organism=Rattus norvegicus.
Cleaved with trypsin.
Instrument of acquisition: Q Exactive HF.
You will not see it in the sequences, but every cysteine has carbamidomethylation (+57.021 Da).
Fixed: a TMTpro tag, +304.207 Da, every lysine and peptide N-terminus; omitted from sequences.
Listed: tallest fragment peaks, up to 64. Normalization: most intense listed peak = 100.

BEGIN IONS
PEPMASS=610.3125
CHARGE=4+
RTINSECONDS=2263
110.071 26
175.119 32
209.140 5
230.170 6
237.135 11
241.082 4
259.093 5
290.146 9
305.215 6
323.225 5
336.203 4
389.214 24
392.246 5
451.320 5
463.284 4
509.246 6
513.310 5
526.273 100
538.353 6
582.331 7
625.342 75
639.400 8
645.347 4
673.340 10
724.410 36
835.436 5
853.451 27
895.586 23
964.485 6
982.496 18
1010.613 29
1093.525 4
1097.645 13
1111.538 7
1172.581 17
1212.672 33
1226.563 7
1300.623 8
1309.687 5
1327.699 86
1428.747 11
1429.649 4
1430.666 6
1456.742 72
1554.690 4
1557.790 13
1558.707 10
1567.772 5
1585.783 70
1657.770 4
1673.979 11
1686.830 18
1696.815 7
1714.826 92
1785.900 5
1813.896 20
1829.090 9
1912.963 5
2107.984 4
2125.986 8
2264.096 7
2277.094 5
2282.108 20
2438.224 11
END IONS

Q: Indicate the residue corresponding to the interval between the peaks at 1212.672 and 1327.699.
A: A gap of 115.027 fits aspartate (D), residue mass 115.027.

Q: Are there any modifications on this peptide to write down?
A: Modifications to report: none.

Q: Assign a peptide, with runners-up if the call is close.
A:
- SAKDSDDEEEVVHVDR | very strong, 99%

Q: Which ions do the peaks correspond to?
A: 110.071 is imm. H; 175.119 is y1; 209.140 is int VH-CO; 237.135 is int VH; 241.082 is int EE-H2O; 259.093 is int EE; 290.146 is y2; 305.215 is tag ion; 336.203 is int VVH; 389.214 is y3; 392.246 is b1; 463.284 is b2; 509.246 is y4-NH3; 526.273 is y4; 625.342 is y5; 724.410 is y6; 835.436 is y7-H2O; 853.451 is y7; 895.586 is b3; 964.485 is y8-H2O; 982.496 is y8; 1010.613 is b4; 1093.525 is y9-H2O; 1097.645 is b5; 1111.538 is y9; 1212.672 is b6; 1226.563 is y10; 1309.687 is b7-H2O; 1327.699 is b7; 1428.747 is a8; 1456.742 is b8; 1557.790 is a9; 1567.772 is b9-H2O; 1585.783 is b9; 1686.830 is a10; 1696.815 is b10-H2O; 1714.826 is b10; 1785.900 is a11; 1813.896 is b11; 1912.963 is b12; 2438.224 is p

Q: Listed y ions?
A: y1, y2, y3, y4, y5, y6, y7, y8, y9 and y10.

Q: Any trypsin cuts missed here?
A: Count: 1. Location: after K3.